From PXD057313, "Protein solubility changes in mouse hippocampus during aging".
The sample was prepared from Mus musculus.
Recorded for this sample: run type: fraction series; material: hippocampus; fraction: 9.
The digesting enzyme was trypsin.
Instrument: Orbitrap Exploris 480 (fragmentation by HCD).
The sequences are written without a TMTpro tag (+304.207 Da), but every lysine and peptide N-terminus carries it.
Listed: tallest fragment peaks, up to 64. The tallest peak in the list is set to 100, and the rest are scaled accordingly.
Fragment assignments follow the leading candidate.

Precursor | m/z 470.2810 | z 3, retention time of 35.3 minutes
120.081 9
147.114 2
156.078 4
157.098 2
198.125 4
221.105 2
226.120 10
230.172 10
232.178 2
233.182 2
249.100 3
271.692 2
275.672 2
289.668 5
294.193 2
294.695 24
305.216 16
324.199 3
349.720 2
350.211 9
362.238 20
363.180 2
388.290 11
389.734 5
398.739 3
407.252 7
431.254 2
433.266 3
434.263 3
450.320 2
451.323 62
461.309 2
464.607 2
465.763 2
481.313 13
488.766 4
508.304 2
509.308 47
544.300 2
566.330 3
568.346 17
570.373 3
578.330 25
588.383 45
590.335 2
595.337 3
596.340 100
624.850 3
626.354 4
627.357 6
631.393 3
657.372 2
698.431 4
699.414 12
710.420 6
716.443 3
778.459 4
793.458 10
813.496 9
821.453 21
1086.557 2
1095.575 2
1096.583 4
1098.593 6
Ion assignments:
  451.32 y1 +K
  588.38 y2 +H
  294.70 y2^2
  716.44 y3 +Q
  813.50 y4 +P
  407.25 y4^2
  362.24 b1 +G
  509.31 b2 +F
  596.34 b3 +S
  821.45 b5 +PQ
  570.37 y2-H2O
  698.43 y3-H2O
  699.41 y3-NH3
  350.21 y3-NH3^2
  398.74 y4-NH3^2
  578.33 b3-H2O
  481.31 a2
  568.35 a3
  793.46 a5
  464.61 p-NH3^3
  198.13 int PQ-CO
  226.12 int PQ
  363.18 int PQH
  120.08 immonium F
  305.22 whole tag
Proposed peptide: GFSPQHK [99%]
Modified residues: only the fixed ones
Calculated mass: 1407.8120 Da
Intensity explained: 79%
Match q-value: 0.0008
Species: Mus musculus
Precursor neutral mass: 1407.821 Da
Residues the ladder does not order: none